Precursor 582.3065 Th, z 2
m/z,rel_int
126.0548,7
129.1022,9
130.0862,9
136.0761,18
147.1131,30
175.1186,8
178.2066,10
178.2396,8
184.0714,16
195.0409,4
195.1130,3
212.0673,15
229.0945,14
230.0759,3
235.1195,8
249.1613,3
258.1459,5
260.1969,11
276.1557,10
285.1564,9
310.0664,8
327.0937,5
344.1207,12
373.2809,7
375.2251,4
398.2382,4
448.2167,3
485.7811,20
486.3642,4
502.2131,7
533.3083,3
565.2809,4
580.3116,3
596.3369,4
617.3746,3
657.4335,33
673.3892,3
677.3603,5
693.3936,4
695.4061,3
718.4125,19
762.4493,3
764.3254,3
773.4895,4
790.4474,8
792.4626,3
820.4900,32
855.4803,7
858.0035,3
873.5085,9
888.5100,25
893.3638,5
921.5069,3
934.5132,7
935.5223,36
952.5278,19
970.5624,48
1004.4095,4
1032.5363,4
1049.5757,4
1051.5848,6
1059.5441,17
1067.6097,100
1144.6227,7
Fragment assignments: 147.11: y1, 260.20: y2, 373.28: y3, 486.36: y4, 657.43: y6, 820.49: y7, 935.52: y8, 1049.58: y9, 229.09: b2, 344.12: b3, 129.10: y1-H2O, 130.09: y1-NH3, 1032.54: y9-NH3, 212.07: b2-NH3, 327.09: b3-NH3, 285.16: internal GNL, 398.24: internal GNLL, 448.22: internal YGNL, 136.08: Imm-Y
Proposed sequence: NNDYGNLLIK
Est. probability: 0.99
Error: +0.2 ppm
Share of listed intensity explained: 36%
Bonds covered: 8 of 9
Precursor neutral mass: 1162.598 Da
Order not fixed by the main ion series: G5-N6

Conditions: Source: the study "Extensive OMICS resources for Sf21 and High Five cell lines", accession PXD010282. Organisms in this study: Spodoptera frugiperda and Trichoplusia ni. The sample: strain: High Five; material: cells; extract: tryptic peptides, high pH reversed-phase prefractionated; method: MaxQuant Andromeda peak list, HCD FTMS. Digestion protease: trypsin. These are deconvoluted peaks, so an ion of higher charge, the precursor included, can appear at its 1+ m/z.